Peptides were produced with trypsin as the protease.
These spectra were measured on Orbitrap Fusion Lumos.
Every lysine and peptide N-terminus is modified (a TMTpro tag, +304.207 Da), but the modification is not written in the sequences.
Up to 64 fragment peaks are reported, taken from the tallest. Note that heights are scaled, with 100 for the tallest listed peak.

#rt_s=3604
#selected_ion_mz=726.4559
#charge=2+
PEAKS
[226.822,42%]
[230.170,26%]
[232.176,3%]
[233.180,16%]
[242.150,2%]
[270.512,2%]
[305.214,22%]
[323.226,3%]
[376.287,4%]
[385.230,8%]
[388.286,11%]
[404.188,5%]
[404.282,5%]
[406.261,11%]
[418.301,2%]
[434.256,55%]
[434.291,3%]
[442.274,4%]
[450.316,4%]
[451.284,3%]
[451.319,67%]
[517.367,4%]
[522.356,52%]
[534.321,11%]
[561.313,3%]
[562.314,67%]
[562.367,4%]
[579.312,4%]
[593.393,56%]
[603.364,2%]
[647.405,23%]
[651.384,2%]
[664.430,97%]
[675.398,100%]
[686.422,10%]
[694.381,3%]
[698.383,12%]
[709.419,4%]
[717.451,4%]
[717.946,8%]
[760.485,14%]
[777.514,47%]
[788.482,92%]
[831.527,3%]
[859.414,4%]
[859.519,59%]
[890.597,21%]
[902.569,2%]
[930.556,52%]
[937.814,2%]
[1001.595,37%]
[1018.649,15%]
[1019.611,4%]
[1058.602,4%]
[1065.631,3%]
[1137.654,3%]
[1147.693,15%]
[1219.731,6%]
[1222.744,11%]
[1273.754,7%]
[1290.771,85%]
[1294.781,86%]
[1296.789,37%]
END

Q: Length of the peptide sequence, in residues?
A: Length: 8 residues.

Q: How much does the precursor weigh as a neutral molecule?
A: 1450.897 Da; that is (m/z − 1.00728) times 2.

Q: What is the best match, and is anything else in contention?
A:
1. EQLIAAAK, 99%

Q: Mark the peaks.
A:
451.32  y1 +K
522.36  y2 +A
593.39  y3 +A
664.43  y4 +A
777.51  y5 +I
890.60  y6 +L
1018.65  y7 +Q
434.26  b1 +E
562.31  b2 +Q
675.40  b3 +L
788.48  b4 +I
859.52  b5 +A
930.56  b6 +A
1001.60  b7 +A
434.29  y1-NH3
760.49  y5-NH3
406.26  a1
534.32  a2
647.41  a3
831.53  a5
717.45  precursor-H2O^2
717.95  precursor-NH3^2
242.15  internal-QL
305.21  whole tag

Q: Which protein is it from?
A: ABC transporter, ATP-binding protein (Bd1414, Q6MN48), residues 256 to 263.

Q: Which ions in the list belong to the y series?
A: y1, y2, y3, y4, y5, y6 and y7.

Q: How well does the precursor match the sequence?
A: Calc. m/z 726.4575, error -2.2 ppm.

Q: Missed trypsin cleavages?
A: No missed cleavages.